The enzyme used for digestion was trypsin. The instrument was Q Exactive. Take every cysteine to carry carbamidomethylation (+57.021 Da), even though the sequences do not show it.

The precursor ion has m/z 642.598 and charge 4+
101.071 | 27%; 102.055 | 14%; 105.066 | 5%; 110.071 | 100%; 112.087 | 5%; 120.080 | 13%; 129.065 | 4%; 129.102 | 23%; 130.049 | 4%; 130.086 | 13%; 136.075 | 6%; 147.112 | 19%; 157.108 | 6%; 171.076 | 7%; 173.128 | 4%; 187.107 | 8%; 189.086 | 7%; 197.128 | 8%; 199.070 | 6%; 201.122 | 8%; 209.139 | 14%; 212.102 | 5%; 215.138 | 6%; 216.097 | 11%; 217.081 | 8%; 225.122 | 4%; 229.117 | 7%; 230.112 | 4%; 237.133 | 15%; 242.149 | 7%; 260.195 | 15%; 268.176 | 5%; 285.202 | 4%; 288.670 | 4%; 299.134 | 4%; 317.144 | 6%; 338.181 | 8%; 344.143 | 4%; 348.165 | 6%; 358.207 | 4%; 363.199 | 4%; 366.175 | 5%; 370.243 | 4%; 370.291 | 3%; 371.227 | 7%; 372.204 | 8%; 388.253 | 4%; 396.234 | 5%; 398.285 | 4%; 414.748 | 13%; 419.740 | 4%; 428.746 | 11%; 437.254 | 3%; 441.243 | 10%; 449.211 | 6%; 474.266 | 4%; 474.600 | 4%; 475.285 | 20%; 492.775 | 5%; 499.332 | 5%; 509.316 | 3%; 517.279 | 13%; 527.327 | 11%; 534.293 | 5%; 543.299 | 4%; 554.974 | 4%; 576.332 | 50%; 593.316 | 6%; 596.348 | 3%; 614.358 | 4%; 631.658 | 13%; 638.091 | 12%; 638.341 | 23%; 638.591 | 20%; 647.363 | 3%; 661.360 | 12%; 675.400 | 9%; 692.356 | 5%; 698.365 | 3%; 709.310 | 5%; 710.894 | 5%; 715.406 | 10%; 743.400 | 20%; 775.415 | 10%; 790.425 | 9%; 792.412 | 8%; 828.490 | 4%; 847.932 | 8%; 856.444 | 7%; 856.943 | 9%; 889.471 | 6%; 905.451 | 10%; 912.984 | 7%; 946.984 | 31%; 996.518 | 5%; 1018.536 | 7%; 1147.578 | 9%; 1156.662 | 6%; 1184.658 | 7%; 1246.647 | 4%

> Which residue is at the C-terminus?
Lysine, i.e. K.

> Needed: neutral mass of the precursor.
Evaluating 4 × (m/z − 1.00728) gives 2566.363 Da.

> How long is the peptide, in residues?
Its length is 22 residues.

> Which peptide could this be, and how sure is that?
RKLESELQTVHVELDDVTSQLK
Assignment confidence: 99%

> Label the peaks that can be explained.
147.112 [y1+]; 260.195 [y2+]; 388.253 [y3+]; 475.285 [y4+]; 576.332 [y5+]; 288.670 [y5++]; 675.400 [y6+]; 790.425 [y7+]; 905.451 [y8+]; 1018.536 [y9+]; 1147.578 [y10+]; 1246.647 [y11+]; 692.356 [y12++]; 792.412 [y14++]; 856.444 [y15++]; 912.984 [y16++]; 285.202 [b2+]; 398.285 [b3+]; 527.327 [b4+]; 614.358 [b5+]; 743.400 [b6+]; 372.204 [b6++]; 428.746 [b7++]; 492.775 [b8++]; 543.299 [b9++]; 1184.658 [b10+]; 661.360 [b11++]; 441.243 [b11+++]; 710.894 [b12++]; 474.266 [b12+++]; 775.415 [b13++]; 517.279 [b13+++]; 554.974 [b14+++]; 889.471 [b15++]; 593.316 [b15+++]; 946.984 [b16++]; 631.658 [b16+++]; 996.518 [b17++]; 698.365 [b18+++]; 129.102 [y1-H2O+]; 130.086 [y1-NH3+]; 370.243 [y3-H2O+]; 371.227 [y3-NH3+]; 847.932 [y15-NH3++]; 268.176 [b2-NH3+]; 509.316 [b4-H2O+]; 596.348 [b5-H2O+]; 363.199 [b6-H2O++]; 419.740 [b7-H2O++]; 534.293 [b9-H2O++]; 370.291 [a3+]; 499.332 [a4+]; 715.406 [a6+]; 1156.662 [a10+]; 638.091 [precursor-H2O++++]; 638.341 [precursor-NH3++++]; 171.076 [internal TS-H2O]; 173.128 [internal TV-CO]; 189.086 [internal TS]; 199.070 [internal ES-H2O]; 201.122 [internal TV]; 209.139 [internal VH-CO]; 212.102 [internal QT-H2O]; 216.097 [internal SQ]; 217.081 [internal ES]; 229.117 [internal VE]; 230.112 [internal QT]; 237.133 [internal VH]; 242.149 [internal LQ]; 299.134 [internal TSQ-H2O]; 317.144 [internal TSQ]; 338.181 [internal TVH]; 344.143 [internal LDD]; 348.165 [internal HVE-H2O]; 366.175 [internal HVE]; 101.071 [immonium Q]; 102.055 [immonium E]; 110.071 [immonium H]; 112.087 [immonium R-NH3]; 474.600 [b12+++ iso1]; 638.591 [precursor-NH3++++ iso1]; 856.943 [y15++ iso1]

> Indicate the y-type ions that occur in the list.
y1, y2, y3, y4, y5, y6, y7, y8, y9, y10, y11, y12, y14, y15 and y16.

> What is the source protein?
BMA-MYO-3 (Bma-myo-3, A0A1P6BIP7), residues 1742 to 1763.

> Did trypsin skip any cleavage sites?
2, on the C-terminal side of R1 and K2.